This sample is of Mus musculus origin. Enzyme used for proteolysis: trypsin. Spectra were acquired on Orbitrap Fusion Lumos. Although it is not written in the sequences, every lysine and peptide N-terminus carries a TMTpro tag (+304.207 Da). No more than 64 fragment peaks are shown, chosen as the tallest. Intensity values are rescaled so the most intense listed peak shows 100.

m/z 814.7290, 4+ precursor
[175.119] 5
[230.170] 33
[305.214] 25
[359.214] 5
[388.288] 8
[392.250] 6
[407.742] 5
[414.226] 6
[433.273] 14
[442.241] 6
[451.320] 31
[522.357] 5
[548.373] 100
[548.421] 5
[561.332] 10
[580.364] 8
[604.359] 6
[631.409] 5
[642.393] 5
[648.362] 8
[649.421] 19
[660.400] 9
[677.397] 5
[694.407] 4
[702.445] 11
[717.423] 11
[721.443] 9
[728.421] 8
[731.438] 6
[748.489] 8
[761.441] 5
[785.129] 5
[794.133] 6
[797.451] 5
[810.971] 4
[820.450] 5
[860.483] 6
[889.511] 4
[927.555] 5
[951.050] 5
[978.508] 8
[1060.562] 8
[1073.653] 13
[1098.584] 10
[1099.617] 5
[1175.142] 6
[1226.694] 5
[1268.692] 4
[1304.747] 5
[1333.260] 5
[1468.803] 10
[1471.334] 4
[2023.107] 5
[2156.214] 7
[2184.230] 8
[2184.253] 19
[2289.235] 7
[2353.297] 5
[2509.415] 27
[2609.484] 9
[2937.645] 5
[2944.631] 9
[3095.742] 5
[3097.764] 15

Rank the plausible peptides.
QQVAEAEKKEEPVEVTPK
How sure: confident

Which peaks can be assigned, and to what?
305.214 (whole tag), 433.273 (b1), 451.320 (y1), 548.373 (y2), 561.332 (b2), 631.409 (y3-H2O), 642.393 (b9(3+)), 649.421 (y3), 660.400 (b3), 728.421 (b11(3+)), 731.438 (b4), 748.489 (y4), 860.483 (b5), 1060.562 (b7), 1073.653 (y7)